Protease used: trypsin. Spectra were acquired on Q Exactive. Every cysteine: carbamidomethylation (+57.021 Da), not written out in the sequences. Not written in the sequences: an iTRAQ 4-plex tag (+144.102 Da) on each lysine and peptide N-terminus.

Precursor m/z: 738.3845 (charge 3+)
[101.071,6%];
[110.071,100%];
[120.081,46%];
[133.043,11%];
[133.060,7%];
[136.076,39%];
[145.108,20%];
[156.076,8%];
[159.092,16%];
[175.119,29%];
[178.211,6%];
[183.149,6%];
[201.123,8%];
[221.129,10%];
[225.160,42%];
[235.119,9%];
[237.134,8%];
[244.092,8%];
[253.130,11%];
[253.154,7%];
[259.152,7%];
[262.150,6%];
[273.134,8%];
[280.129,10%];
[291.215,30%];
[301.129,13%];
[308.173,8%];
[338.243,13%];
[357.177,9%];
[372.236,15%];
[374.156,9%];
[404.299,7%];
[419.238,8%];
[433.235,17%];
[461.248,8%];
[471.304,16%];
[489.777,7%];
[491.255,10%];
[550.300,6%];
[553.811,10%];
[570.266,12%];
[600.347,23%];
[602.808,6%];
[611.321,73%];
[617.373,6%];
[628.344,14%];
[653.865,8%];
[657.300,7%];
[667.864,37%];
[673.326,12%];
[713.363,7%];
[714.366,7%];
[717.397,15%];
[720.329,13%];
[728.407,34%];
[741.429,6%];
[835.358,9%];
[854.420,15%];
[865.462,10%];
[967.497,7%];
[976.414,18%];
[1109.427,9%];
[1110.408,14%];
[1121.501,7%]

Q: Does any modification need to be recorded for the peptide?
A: No.

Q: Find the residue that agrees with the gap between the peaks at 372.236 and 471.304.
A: They sit 99.068 apart, and that matches valine (V) (residue mass 99.068).

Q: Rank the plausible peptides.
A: NLVEQHIQDIVVHYTFN - 0.99

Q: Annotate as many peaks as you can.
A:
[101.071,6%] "immonium Q";
[110.071,100%] "immonium H";
[120.081,46%] "immonium F";
[133.043,11%] "?";
[133.060,7%] "y1";
[136.076,39%] "immonium Y";
[145.108,20%] "cleaved tag";
[156.076,8%] "?";
[159.092,16%] "?";
[175.119,29%] "?";
[178.211,6%] "?";
[183.149,6%] "?";
[201.123,8%] "?";
[221.129,10%] "?";
[225.160,42%] "?";
[235.119,9%] "?";
[237.134,8%] "internal-VH";
[244.092,8%] "internal-QD";
[253.130,11%] "?";
[253.154,7%] "?";
[259.152,7%] "b1";
[262.150,6%] "?";
[273.134,8%] "internal-HY-CO";
[280.129,10%] "y2";
[291.215,30%] "?";
[301.129,13%] "internal-HY";
[308.173,8%] "?";
[338.243,13%] "?";
[357.177,9%] "internal-VEQ";
[372.236,15%] "b2";
[374.156,9%] "?";
[404.299,7%] "?";
[419.238,8%] "?";
[433.235,17%] "b6++";
[461.248,8%] "?";
[471.304,16%] "b3";
[489.777,7%] "b7++";
[491.255,10%] "?";
[550.300,6%] "?";
[553.811,10%] "b8++";
[570.266,12%] "?";
[600.347,23%] "b4";
[602.808,6%] "b9-NH3++";
[611.321,73%] "b9++";
[617.373,6%] "?";
[628.344,14%] "?";
[653.865,8%] "?";
[657.300,7%] "?";
[667.864,37%] "b10++";
[673.326,12%] "?";
[713.363,7%] "?";
[714.366,7%] "?";
[717.397,15%] "b11++";
[720.329,13%] "?";
[728.407,34%] "b5";
[741.429,6%] "?";
[835.358,9%] "?";
[854.420,15%] "?";
[865.462,10%] "b6";
[967.497,7%] "?";
[976.414,18%] "?";
[1109.427,9%] "?";
[1110.408,14%] "?";
[1121.501,7%] "?"

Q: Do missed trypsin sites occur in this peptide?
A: No missed sites.